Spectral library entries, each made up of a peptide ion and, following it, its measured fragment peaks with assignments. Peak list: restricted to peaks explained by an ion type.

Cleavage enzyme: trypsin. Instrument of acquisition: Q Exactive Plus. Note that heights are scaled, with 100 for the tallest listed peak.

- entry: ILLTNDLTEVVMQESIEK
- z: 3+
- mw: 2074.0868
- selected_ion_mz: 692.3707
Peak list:
• 147.113=10 y1
• 199.180=46 a2
• 201.123=15 internal SI
• 227.175=16 b2
• 276.156=10 y2
• 444.211=14 internal LTND
• 476.270=30 y4
• 605.314=12 y5
• 670.373=11 b6
• 716.353=14 y6-NH3
• 733.369=31 y6
• 864.414=100 y7
• 963.483=62 y8
• 1013.545=15 b9
• 1014.551=17 b9+i
• 1062.548=12 y9
• 1112.620=14 b10
Posterior probability: 99%

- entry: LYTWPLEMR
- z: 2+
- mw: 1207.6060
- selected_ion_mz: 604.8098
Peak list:
• 84.045=7 imm(E-H2O)
• 86.097=58 imm(L/I)
• 136.075=45 imm(Y)
• 159.091=11 imm(W)
• 175.119=13 y1
• 215.139=14 internal LE-CO
• 225.122=2 internal LE-H2O
• 243.133=6 internal LE
• 249.159=46 a2
• 260.139=12 internal TW-CO
• 265.118=4 internal YT
• 270.121=3 internal TW-H2O
• 277.154=25 b2
• 288.135=8 internal TW
• 306.159=12 y2
• 323.173=11 y5(2+)
• 360.191=10 b3-H2O
• 378.200=13 b3
• 416.210=4 y6(2+)
• 645.337=100 y5
• 831.414=24 y6
• 932.462=52 y7
• 1095.518=3 y8
Posterior probability: 99%